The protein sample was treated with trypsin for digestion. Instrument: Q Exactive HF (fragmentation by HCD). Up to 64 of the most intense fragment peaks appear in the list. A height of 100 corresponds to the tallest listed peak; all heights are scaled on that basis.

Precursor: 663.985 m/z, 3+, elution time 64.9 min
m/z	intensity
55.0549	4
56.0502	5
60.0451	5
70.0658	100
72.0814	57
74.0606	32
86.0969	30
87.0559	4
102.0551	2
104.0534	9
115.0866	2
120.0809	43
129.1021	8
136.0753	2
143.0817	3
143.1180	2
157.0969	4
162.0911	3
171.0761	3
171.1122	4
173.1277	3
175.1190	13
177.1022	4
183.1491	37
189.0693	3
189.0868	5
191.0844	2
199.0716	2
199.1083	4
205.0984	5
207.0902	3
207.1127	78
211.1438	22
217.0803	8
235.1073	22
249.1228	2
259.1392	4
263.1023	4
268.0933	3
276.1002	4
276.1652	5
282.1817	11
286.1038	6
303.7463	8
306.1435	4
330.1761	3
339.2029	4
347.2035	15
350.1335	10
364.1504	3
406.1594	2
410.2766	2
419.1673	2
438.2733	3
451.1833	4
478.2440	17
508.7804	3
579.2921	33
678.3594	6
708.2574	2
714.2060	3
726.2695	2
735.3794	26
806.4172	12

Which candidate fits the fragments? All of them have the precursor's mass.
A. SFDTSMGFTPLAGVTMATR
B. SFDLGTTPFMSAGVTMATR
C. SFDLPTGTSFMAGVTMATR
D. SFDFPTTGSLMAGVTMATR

It is A, SFDTSMGFTPLAGVTMATR.

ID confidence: 99%
Peaks accounted for: a1 at 60.05 | immonium P at 70.07 | immonium V at 72.08 | immonium T at 74.06 | immonium L/I at 86.10 | immonium M at 104.05 | immonium F at 120.08 | int. GV-CO at 129.10 | int. GV at 157.10 | int. TS-H2O at 171.08 | int. TP-CO at 171.11 | y1 at 175.12 | int. GF-CO at 177.10 | int. PL-CO at 183.15 | int. MG at 189.07 | int. TS at 189.09 | int. DT-H2O at 199.07 | int. TP at 199.11 | int. GF at 205.10 | a2 at 207.11 | int. PL at 211.14 | int. DT at 217.08 | b2 at 235.11 | int. FT at 249.12 | y2-NH3 at 259.14 | int. FD at 263.10 | int. SMG at 276.10 | y2 at 276.17 | int. PLA at 282.18 | int. GFT at 306.14 | y3-NH3 at 330.18 | int. PLAG at 339.20 | y3 at 347.20 | b3 at 350.13 | int. FDT at 364.15 | int. PLAGV at 438.27 | b4 at 451.18 | y4 at 478.24 | y10++ at 508.78 | y5 at 579.29 | y6 at 678.36 | b7-H2O at 708.26 | b7 at 726.27 | y7 at 735.38 | y8 at 806.42